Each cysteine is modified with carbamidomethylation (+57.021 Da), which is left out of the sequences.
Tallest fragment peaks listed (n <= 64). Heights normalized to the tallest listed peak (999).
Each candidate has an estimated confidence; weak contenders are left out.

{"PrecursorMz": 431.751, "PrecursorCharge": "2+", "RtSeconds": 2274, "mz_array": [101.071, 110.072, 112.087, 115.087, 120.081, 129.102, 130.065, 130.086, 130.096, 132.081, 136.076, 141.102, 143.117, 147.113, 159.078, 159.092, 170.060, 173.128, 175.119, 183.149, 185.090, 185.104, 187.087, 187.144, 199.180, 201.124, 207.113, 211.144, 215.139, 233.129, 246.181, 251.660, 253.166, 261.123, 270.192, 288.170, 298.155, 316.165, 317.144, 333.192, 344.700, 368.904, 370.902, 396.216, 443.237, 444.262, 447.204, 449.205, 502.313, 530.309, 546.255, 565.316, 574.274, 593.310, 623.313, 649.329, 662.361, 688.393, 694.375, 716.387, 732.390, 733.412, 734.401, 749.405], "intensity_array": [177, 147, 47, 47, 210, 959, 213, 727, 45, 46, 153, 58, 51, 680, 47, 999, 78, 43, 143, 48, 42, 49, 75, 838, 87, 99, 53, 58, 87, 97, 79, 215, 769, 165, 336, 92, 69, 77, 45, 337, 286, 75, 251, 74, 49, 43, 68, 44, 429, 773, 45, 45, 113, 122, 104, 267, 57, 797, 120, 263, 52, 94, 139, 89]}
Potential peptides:
1) RLLM(+15.99)GTR (45%)
2) IPYRGTR (15%)
The evidence is split between these peptides.
Neutral mass: 861.487 Da
Peak annotations under the best match:
ion	m/z
y1	175.119
y3	333.192
y5	593.310
b2	270.192
b4	530.309
b6	688.393
b6^2	344.700
y3-NH3	316.165
b2-NH3	253.166
imm R-NH3	112.087

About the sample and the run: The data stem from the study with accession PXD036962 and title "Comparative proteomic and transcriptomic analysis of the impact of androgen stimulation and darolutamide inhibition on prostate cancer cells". The sample was prepared from Homo sapiens. Experimental condition: strain: VCaP; material: prostate cancer cell line. Protein digestion was performed with trypsin. Instrument used: Q Exactive Plus. Fragmentation used: HCD.